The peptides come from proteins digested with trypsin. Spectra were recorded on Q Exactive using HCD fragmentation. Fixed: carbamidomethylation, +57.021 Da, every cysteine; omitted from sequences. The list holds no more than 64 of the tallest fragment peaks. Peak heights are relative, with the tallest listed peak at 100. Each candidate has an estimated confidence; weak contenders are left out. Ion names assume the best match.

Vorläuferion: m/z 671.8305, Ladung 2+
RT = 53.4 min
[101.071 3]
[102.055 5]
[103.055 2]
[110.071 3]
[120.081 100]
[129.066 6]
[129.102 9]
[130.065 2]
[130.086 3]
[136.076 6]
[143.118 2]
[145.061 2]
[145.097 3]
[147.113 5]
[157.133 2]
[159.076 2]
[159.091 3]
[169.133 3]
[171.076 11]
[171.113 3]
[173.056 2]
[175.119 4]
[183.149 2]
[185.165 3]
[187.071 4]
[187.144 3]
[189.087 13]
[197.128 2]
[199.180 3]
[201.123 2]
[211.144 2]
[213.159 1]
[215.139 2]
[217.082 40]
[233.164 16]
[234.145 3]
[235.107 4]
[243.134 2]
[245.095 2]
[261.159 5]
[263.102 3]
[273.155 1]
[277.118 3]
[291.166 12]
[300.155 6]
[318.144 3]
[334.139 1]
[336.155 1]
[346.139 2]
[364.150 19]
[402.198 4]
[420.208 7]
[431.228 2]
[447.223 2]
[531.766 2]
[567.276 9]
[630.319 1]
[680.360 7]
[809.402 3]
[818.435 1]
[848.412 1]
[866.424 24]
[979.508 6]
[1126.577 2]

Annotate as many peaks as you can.
147.11 is y_1 +K, 234.15 is y_2 +S, 291.17 is y_3 +G, 420.21 is y_4 +E, 567.28 is y_5 +F, 680.36 is y_6 +L, 809.40 is y_7 +E, 866.42 is y_8 +G, 979.51 is y_9 +L, 1126.58 is y_10 +F, 217.08 is b_2 +TD, 364.15 is b_3 +F, 129.10 is y_1-H2O, 130.09 is y_1-NH3, 273.16 is y_3-H2O, 402.20 is y_4-H2O, 848.41 is y_8-H2O, 346.14 is b_3-H2O, 189.09 is a_2, 336.16 is a_3, 143.12 is int(LG-CO), 145.06 is int(GS), 159.08 is int(GE-CO), 171.11 is int(LG), 187.07 is int(GE), 215.14 is int(EL-CO), 233.16 is int(FL-CO), 235.11 is int(DF-CO), 243.13 is int(EL), 261.16 is int(FL), 263.10 is int(DF), 277.12 is int(FE), 300.16 is int(LGE), 334.14 is int(FEG), 447.22 is int(FLGE), 102.06 is immonium E, 120.08 is immonium F

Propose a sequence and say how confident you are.
TDFLGELFEGSK 99%